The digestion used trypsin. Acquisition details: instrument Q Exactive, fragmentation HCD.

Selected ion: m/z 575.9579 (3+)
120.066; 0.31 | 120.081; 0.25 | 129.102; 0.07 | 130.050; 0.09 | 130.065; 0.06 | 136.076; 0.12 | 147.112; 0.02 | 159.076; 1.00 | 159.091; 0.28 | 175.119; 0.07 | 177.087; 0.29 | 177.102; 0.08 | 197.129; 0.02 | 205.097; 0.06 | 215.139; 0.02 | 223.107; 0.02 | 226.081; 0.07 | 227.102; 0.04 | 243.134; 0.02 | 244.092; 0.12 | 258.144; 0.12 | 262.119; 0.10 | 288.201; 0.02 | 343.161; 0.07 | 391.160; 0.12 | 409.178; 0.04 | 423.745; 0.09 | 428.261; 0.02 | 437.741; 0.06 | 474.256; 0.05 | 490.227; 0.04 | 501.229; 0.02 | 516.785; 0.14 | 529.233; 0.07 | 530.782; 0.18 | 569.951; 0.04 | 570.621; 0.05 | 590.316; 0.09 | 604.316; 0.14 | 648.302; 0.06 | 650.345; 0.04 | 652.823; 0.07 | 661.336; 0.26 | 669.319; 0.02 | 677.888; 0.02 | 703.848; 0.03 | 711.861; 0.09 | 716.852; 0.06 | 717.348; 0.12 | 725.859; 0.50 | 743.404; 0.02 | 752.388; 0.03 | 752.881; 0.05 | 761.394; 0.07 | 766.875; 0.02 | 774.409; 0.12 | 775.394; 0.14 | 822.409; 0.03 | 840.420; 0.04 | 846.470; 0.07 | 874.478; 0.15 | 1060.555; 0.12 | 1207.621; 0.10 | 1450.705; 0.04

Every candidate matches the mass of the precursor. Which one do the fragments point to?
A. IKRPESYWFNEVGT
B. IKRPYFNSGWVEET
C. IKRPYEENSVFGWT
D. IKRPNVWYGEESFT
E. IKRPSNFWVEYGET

Option: A; peptide: IKRPESYWFNEVGT. Number of matched b and y ions: 12 for A, 1 for B, 1 for C, 1 for D and 1 for E.

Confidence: 99%
Fragment ions: {"y1": 120.066, "F immonium": 120.081, "Y immonium": 136.076, "y2-H2O": 159.076, "W immonium": 159.091, "y2": 177.087, "int. NE-H2O": 226.081, "int. PE": 227.102, "int. NE": 244.092, "y3-H2O": 258.144, "int. FN": 262.119, "int. NEV": 343.161, "int. FNE": 391.160, "b7(2+)": 437.741, "int. FNEV": 490.227, "y5-H2O": 501.229, "b8(2+)": 530.782, "prec-H2O(3+)": 569.951, "b9(2+)": 604.316, "y6-H2O": 648.302, "b10-NH3(2+)": 652.823, "b10(2+)": 661.336, "b11-H2O(2+)": 716.852, "b11-NH3(2+)": 717.348, "b11(2+)": 725.859, "b12-NH3(2+)": 766.875, "b12(2+)": 775.394, "b7": 874.478, "b8": 1060.555, "b9": 1207.621, "b11": 1450.705}